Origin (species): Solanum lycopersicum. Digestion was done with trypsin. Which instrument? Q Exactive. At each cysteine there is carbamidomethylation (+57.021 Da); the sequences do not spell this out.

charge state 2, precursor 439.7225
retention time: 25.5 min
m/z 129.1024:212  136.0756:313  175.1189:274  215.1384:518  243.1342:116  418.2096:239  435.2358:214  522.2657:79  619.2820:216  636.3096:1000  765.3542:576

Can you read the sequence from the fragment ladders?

The precursor, m/z 439.7225 with charge state 2+, has neutral mass 877.430 Da.

The y series is read from the C-terminus and starts from water plus a proton (19.018):
y1 175.1189: +156.1011 = R
y3 435.2358: +260.1169 = perhaps L/I + M(+15.99), or P + Y (order unknown)
y4 522.2657: +87.0299 = S
y5 636.3096: +114.0439 = N
y6 765.3542: +129.0446 = E
Mass difference, last y ion to MH+: 113.08 = L/I

The steps fix LENS<gap 260.1169>R, where a mass stands for residues that they leave open. Each L may be isoleucine.

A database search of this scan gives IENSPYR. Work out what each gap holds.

260.1169 = PY (calculated 260.116)
Total: 877.429 Da calculated, 877.430 Da from the precursor.

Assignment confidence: firm, 99%
Peak identities:
m/z 136.08: imm. Y
m/z 175.12: y1
m/z 215.14: a2
m/z 243.13: b2
m/z 418.21: y3-NH3
m/z 435.24: y3
m/z 522.27: y4
m/z 619.28: y5-NH3
m/z 636.31: y5
m/z 765.35: y6